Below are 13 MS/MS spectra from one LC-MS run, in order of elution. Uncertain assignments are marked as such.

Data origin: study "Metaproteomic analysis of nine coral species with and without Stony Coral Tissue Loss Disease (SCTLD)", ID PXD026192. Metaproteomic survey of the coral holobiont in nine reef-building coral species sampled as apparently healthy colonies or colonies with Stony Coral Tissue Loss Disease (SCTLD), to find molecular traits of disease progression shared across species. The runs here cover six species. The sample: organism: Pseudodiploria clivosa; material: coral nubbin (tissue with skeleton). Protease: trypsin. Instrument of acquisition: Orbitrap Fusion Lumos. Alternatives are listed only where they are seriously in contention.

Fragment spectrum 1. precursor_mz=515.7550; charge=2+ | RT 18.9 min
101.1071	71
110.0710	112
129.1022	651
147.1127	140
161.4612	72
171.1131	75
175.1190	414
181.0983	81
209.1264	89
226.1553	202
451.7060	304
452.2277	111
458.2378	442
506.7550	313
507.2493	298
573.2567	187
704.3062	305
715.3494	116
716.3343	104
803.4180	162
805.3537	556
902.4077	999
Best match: KPTMDAPN(+0.98)R (prob. 0.98)
Modifications: deamidation on N8 | Elemental formula: C42H71N13O15S | Explained intensity: 72% | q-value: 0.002
Ion assignments: 101.1071 -> a1, 175.1190 -> y1, 209.1264 -> b2-17, 226.1553 -> b2, 451.7060 -> y8(2+), 458.2378 -> b4, 506.7550 -> parent-18(2+), 507.2493 -> parent-17(2+), 573.2567 -> y5, 704.3062 -> y6, 805.3537 -> y7, 902.4077 -> y8

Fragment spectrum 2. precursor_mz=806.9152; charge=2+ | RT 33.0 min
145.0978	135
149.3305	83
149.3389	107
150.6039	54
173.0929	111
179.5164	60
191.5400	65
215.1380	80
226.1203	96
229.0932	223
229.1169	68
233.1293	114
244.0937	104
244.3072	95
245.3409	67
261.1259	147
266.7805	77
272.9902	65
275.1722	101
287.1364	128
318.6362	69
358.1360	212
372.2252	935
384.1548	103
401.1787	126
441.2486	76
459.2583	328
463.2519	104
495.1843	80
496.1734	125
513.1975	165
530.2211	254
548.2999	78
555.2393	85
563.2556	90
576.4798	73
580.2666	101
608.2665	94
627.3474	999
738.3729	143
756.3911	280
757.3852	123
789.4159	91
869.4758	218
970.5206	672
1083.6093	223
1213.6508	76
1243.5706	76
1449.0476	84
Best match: unknown

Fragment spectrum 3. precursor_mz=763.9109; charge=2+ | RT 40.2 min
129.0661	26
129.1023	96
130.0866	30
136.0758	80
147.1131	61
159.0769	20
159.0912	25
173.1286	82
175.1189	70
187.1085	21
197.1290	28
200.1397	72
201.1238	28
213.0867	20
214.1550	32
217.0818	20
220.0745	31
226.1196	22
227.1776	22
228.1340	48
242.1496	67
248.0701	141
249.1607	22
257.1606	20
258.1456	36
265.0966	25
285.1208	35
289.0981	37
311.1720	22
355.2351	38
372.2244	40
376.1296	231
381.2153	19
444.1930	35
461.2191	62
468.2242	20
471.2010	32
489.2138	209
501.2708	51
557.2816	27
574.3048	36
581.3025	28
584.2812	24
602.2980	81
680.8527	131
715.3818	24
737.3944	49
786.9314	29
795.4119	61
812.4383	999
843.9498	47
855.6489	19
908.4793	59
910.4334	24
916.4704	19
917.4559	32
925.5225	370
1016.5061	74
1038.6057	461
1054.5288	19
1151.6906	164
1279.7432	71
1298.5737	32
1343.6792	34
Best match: SC(+57.02)QIIIPQNQLGR (prob. 0.99)
Modifications: carbamidomethylation on C2 | Elemental formula: C64H111N21O20S | Explained intensity: 69% | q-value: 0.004
Ion assignments: 175.1189 -> y1, 214.1550 -> internal QI-28, 220.0745 -> a2, 226.1196 -> internal PQ, 227.1776 -> internal II, 242.1496 -> internal QI, 248.0701 -> b2, 289.0981 -> internal C(+57.02)Q, 355.2351 -> internal QII, 376.1296 -> b3, 461.2191 -> a4, 468.2242 -> internal PQNQ, 471.2010 -> b4-18, 489.2138 -> b4, 574.3048 -> a5, 581.3025 -> internal PQNQL, 584.2812 -> b5-18, 602.2980 -> b5, 715.3818 -> b6, 795.4119 -> b7-17, 812.4383 -> b7, 925.5225 -> y8, 1038.6057 -> y9, 1054.5288 -> b9, 1151.6906 -> y10, 1279.7432 -> y11

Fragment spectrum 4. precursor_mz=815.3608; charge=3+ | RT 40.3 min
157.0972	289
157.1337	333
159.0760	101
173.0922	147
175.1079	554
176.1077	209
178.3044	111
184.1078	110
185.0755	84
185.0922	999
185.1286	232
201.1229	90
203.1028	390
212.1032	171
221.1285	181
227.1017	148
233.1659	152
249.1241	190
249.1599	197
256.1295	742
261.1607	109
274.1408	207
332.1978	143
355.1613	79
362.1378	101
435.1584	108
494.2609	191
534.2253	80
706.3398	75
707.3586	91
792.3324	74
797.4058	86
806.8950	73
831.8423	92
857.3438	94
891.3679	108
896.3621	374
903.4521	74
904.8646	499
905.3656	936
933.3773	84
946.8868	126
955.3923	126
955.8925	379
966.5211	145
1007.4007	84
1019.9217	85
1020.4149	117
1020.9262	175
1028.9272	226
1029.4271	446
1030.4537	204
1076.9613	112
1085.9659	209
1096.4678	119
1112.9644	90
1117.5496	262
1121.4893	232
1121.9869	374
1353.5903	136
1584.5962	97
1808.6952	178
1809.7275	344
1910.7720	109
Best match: no confident match

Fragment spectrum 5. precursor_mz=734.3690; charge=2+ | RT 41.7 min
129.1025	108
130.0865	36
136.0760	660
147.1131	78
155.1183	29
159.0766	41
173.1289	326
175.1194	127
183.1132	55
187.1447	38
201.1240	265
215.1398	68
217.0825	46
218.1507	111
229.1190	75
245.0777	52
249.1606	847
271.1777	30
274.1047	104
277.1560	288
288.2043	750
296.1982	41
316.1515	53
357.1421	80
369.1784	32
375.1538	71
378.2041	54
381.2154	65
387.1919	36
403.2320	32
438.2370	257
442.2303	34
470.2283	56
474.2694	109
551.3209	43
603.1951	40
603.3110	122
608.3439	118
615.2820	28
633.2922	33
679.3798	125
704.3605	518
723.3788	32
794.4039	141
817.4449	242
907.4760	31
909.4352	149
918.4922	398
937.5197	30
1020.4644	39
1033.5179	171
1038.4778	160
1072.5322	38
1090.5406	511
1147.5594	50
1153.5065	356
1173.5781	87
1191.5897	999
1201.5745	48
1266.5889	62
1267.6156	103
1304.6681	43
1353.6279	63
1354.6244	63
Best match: LSIN(+0.98)EDDAGIGYAK at M+1 (prob. 0.90)
Modifications: deamidation on N4 | Elemental formula: C63H99N15O25 | Explained intensity: 34%
Ion assignments: 129.1025 -> y1-18, 130.0865 -> y1-17, 136.0760 -> Imm-Y, 147.1131 -> y1, 173.1289 -> a2, 183.1132 -> b2-18, 201.1240 -> b2, 218.1507 -> y2, 296.1982 -> b3-18, 316.1515 -> internal SIN(+0.98), 381.2154 -> y3, 438.2370 -> y4, 551.3209 -> y5, 608.3439 -> y6, 679.3798 -> y7, 794.4039 -> y8, 909.4352 -> y9, 1020.4644 -> y10-18, 1038.4778 -> y10, 1153.5065 -> y11, 1266.5889 -> y12, 1353.6279 -> y13, 1354.6244 -> y13 M+1

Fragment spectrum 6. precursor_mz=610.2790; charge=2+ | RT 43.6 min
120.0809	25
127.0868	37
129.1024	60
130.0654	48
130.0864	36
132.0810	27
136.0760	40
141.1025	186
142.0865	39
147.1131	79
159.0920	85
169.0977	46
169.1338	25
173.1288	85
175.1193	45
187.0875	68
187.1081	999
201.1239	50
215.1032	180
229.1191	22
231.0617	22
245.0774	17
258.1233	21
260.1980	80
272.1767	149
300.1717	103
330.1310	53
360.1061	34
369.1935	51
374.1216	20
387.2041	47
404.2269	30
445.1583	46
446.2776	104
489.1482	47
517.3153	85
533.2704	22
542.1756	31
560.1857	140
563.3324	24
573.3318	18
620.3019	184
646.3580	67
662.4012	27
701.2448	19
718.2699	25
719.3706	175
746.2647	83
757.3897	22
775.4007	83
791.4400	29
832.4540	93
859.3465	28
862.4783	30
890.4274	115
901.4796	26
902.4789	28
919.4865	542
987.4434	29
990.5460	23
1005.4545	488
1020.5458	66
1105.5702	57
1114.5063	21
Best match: unidentified

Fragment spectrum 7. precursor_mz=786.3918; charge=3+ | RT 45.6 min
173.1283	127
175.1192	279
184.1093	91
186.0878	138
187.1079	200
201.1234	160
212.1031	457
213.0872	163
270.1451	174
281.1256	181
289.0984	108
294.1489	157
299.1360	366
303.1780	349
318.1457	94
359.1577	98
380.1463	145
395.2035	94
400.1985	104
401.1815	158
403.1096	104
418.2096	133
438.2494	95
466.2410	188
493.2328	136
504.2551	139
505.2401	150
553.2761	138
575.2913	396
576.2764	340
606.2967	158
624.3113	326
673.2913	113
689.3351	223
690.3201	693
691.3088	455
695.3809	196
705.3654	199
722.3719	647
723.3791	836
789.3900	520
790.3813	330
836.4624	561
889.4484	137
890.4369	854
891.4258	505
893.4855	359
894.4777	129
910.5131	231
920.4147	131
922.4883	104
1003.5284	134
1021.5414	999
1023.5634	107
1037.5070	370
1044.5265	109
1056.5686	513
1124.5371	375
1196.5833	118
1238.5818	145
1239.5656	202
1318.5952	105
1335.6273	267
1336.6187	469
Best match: GTGLHSAVLGQPN(+0.98)SFTVNASN(+0.98)AGR (prob. 0.65); or GTGLHSAVLGQPNSFTVNASN(+0.98)AGR at M+1 (prob. 0.15); or GTGLHSAVLGQPN(+0.98)SFTVN(+0.98)ASNAGR (prob. 0.15)
Ion assignments (top candidate): 173.1283 -> internal TV-28, 175.1192 -> y1, 186.0878 -> internal GQ, 201.1234 -> internal TV, 213.0872 -> internal PN(+0.98), 303.1780 -> y3, 395.2035 -> y8(2+), 400.1985 -> y4-18, 401.1815 -> y4-17, 418.2096 -> y4, 438.2494 -> a5, 466.2410 -> b5, 505.2401 -> y5, 553.2761 -> b6, 576.2764 -> y6, 606.2967 -> b7-18, 624.3113 -> b7, 673.2913 -> y7-17, 690.3201 -> y7, 705.3654 -> b8-18, 723.3791 -> b8, 789.3900 -> y8, 836.4624 -> b9, 890.4369 -> y9, 893.4855 -> b10, 1003.5284 -> b11-18, 1021.5414 -> b11, 1037.5070 -> y10, 1124.5371 -> y11, 1239.5656 -> y12, 1318.5952 -> y13-18, 1336.6187 -> y13

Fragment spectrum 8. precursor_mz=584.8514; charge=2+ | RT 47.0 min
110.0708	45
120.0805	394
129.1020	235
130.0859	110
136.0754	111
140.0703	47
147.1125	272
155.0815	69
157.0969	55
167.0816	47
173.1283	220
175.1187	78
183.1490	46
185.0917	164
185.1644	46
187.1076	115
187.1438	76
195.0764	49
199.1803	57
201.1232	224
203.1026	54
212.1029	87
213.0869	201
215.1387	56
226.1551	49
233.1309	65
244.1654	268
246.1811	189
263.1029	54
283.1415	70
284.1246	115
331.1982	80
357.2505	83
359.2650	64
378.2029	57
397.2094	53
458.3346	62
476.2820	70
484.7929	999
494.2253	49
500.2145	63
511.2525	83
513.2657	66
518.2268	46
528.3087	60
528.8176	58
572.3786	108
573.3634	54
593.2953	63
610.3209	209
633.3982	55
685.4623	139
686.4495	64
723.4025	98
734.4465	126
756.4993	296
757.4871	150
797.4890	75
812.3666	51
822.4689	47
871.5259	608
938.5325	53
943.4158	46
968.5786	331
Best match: LSPN(+0.98)ALNIVVK (prob. 0.90); or LSPNALN(+0.98)IVVK (prob. 0.10)
These differ only in where the modification sits.
Modifications: deamidation on N4 | Elemental formula: C53H93N13O16 | Explained intensity: 57% | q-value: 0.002
Ion assignments (top candidate): 129.1020 -> y1-18, 130.0859 -> y1-17, 147.1125 -> y1, 157.0969 -> internal SP-28, 167.0816 -> internal SP-18, 173.1283 -> a2, 185.0917 -> internal SP, 201.1232 -> b2, 213.0869 -> internal PN(+0.98), 246.1811 -> y2, 284.1246 -> internal PN(+0.98)A, 397.2094 -> internal PN(+0.98)AL, 458.3346 -> y4, 476.2820 -> y9-17(2+), 484.7929 -> y9(2+), 511.2525 -> internal PN(+0.98)ALN, 528.3087 -> y10(2+), 572.3786 -> y5, 685.4623 -> y6, 756.4993 -> y7, 871.5259 -> y8, 968.5786 -> y9

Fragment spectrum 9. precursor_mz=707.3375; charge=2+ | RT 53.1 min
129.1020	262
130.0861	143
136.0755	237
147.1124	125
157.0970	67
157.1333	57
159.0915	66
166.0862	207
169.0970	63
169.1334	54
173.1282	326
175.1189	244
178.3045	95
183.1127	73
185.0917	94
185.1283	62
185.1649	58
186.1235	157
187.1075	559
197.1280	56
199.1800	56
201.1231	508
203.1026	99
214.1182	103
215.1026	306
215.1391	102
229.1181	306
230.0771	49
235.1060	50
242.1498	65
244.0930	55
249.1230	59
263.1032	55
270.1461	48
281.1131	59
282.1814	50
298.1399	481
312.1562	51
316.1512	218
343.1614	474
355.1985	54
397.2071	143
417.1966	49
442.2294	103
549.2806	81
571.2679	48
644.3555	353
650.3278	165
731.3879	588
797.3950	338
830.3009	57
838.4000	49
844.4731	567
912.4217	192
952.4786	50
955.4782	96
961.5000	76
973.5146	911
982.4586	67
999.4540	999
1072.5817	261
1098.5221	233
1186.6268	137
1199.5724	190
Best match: N(+0.98)VTVSN(+0.98)FTTSWR (prob. 0.98)
Modifications: deamidation on N1 and deamidation on N6 | Elemental formula: C62H92N16O22 | Explained intensity: 35% | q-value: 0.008
Ion assignments: 159.0915 -> Imm-W, 175.1189 -> y1, 187.1075 -> a2, 215.1026 -> b2, 298.1399 -> b3-18, 316.1512 -> b3, 397.2071 -> b4-18, 549.2806 -> y4, 650.3278 -> y5, 797.3950 -> y6, 912.4217 -> y7, 999.4540 -> y8, 1098.5221 -> y9, 1199.5724 -> y10

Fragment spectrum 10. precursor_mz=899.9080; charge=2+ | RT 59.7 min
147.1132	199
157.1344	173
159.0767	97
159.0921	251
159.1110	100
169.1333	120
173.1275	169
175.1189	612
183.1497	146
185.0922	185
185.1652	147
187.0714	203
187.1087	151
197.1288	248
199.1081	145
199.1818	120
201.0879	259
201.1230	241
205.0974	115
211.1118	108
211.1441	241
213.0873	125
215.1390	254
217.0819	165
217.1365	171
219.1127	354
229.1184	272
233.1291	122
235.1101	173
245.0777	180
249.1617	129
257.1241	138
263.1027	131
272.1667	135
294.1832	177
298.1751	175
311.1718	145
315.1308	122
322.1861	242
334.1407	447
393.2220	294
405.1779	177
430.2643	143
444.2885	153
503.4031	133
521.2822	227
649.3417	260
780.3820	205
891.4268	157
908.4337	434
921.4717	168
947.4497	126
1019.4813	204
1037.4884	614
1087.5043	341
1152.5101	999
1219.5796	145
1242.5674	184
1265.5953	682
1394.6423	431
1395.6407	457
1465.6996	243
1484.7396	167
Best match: ADFAELN(+0.98)EQMQQAFR (prob. 0.99)
Modifications: deamidation on N7 | Elemental formula: C77H115N21O27S | Explained intensity: 59% | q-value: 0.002
Ion assignments: 159.0767 -> a2, 175.1189 -> y1, 187.0714 -> b2, 201.0879 -> internal AE, 201.1230 -> internal LN(+0.98)-28, 217.0819 -> internal N(+0.98)E-28, 219.1127 -> internal FA, 229.1184 -> internal LN(+0.98), 235.1101 -> internal DF-28, 245.0777 -> internal N(+0.98)E, 257.1241 -> internal QQ, 263.1027 -> internal DF, 322.1861 -> y2, 334.1407 -> b3, 393.2220 -> y3, 405.1779 -> b4, 521.2822 -> y4, 649.3417 -> y5, 780.3820 -> y6, 891.4268 -> y7-17, 908.4337 -> y7, 1019.4813 -> y8-18, 1037.4884 -> y8, 1152.5101 -> y9, 1265.5953 -> y10, 1394.6423 -> y11, 1395.6407 -> y11 M+1

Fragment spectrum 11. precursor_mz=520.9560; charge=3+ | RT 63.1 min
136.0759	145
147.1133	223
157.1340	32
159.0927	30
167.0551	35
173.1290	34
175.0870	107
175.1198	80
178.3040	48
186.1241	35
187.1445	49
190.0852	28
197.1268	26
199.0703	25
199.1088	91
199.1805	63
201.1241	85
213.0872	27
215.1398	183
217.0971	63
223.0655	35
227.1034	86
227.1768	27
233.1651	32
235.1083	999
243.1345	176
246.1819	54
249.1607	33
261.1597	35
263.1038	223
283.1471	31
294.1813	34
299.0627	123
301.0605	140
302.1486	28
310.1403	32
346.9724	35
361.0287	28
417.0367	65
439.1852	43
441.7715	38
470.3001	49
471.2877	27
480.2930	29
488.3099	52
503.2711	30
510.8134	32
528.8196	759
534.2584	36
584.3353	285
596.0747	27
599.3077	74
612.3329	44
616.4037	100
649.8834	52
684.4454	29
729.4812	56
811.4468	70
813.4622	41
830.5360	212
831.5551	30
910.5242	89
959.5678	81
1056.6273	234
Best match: unassigned

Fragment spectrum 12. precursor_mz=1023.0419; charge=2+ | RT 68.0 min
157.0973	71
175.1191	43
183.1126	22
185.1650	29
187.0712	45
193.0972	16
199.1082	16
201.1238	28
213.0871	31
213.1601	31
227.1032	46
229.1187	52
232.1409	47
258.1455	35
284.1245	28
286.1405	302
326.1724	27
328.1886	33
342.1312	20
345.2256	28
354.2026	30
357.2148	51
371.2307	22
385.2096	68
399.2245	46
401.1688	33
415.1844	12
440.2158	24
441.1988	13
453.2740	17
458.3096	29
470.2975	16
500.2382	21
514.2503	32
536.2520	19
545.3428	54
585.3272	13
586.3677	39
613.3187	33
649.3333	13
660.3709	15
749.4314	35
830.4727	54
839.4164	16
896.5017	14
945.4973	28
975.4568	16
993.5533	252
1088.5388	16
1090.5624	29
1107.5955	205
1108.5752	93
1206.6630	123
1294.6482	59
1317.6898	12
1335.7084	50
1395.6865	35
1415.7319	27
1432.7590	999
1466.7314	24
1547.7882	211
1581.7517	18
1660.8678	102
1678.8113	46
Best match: unassigned

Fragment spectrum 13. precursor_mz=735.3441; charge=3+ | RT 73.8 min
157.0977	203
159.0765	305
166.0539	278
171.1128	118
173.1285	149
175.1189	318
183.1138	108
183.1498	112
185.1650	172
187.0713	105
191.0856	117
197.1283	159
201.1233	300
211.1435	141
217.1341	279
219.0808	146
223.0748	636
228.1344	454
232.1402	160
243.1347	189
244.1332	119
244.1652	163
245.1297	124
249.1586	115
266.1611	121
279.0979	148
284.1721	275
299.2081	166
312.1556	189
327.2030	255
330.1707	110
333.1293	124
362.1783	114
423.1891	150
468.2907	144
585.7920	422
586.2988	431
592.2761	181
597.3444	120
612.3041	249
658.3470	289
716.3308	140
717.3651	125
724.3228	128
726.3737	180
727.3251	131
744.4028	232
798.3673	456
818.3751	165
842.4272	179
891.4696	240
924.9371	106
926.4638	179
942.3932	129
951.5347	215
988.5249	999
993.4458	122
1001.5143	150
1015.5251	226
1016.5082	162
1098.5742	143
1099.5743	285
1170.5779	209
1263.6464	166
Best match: MSNYDTDLFQPFFEAIHK at M+1 (prob. 0.90); or MSN(+0.98)YDTDLFQPFFEAIHK (prob. 0.10)
Deamidation and a 13C precursor both add about 1 Da.
Modifications: none | Elemental formula: C102H143N23O30S | Explained intensity: 24% | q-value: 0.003
Ion assignments (top candidate): 191.0856 -> a2, 219.0808 -> b2, 266.1611 -> y2-18, 284.1721 -> y2, 333.1293 -> b3, 468.2907 -> y4, 592.2761 -> internal PFFEA, 597.3444 -> y5, 744.4028 -> y6, 891.4696 -> y7, 988.5249 -> y8, 1098.5742 -> y9-18, 1099.5743 -> y9-17, 1263.6464 -> y10